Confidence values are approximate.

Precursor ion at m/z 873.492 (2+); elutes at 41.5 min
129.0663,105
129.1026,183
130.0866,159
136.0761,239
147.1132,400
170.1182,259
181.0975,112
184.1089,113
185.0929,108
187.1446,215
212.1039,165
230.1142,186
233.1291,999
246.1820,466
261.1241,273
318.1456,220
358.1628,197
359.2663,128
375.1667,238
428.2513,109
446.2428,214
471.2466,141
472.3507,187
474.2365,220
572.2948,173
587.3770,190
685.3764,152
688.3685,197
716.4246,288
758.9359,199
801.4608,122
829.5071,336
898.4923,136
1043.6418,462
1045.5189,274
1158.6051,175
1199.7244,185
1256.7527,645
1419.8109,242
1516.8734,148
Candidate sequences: {"GATPYGGVK[hydroxyisobutyryl]LEDLIVK": "90%"}
Mods: hydroxyisobutyrylation on K9 | Share of listed intensity explained: 80% | Cleavages seen: 13 of 15 | Taxon: Mus musculus
Labelled peaks:
129.0663	b2
129.1026	y1-H2O
130.0866	y1-NH3
136.0761	imm(Y)
147.1132	y1
212.1039	b3-H2O
230.1142	b3
233.1291	internal PY-CO
246.1820	y2
261.1241	internal PY
318.1456	internal PYG
358.1628	internal LED
359.2663	y3
375.1667	internal PYGG
428.2513	internal GGVK[hydroxyisobutyryl]
471.2466	internal LEDL
472.3507	y4
474.2365	internal PYGGV
572.2948	internal K[hydroxyisobutyryl]LED
587.3770	y5
688.3685	internal PYGGVK[hydroxyisobutyryl]
716.4246	y6
758.9359	y13^2+
829.5071	y7
1043.6418	y8
1199.7244	y10
1256.7527	y11
1419.8109	y12
1516.8734	y13

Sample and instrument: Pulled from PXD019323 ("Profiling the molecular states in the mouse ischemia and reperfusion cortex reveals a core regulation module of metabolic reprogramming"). Sample species: Mus musculus. The study examines how lactate accumulating during the ischemia stage of ischemic stroke affects brain injury through protein lysine lactylation. Label-free proteome and lactylproteome profiling compared mouse ischemic cortex from sham mice, mice after 6 h ischemia, and mice after 1.5 h ischemia plus 24 h reperfusion, with three replicates per group. Proteins were proteolysed with trypsin. For these measurements the instrument was Q Exactive Plus and fragmentation was done by HCD.